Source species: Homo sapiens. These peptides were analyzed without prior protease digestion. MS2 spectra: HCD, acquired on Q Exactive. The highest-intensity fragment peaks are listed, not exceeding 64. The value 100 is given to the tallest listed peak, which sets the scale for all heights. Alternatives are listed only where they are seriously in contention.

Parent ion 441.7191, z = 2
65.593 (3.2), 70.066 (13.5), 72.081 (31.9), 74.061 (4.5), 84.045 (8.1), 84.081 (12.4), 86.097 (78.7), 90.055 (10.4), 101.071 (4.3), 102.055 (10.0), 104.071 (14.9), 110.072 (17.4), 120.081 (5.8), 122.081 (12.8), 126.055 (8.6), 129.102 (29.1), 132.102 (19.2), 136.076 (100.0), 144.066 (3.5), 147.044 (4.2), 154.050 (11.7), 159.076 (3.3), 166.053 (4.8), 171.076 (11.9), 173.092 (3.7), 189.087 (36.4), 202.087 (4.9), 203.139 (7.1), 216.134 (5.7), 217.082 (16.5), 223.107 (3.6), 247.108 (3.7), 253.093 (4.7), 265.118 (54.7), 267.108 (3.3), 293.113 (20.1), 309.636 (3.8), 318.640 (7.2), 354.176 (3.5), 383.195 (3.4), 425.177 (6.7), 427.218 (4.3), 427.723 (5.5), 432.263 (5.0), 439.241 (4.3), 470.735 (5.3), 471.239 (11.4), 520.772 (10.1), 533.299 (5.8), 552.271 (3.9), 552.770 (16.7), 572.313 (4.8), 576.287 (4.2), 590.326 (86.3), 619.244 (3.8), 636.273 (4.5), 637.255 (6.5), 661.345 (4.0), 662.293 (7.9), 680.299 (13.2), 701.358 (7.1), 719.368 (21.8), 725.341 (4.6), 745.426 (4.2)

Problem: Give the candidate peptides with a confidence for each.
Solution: YEGTGRSL (prob. 99%)

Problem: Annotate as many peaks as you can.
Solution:
74.061: T immonium
84.045: E-H2O immonium
86.097: L/I immonium
102.055: E immonium
132.102: y1
136.076: Y immonium
159.076: internal GT
265.118: a2
293.113: b2
533.299: y5
572.313: y6-H2O
590.326: y6
701.358: y7-H2O
719.368: y7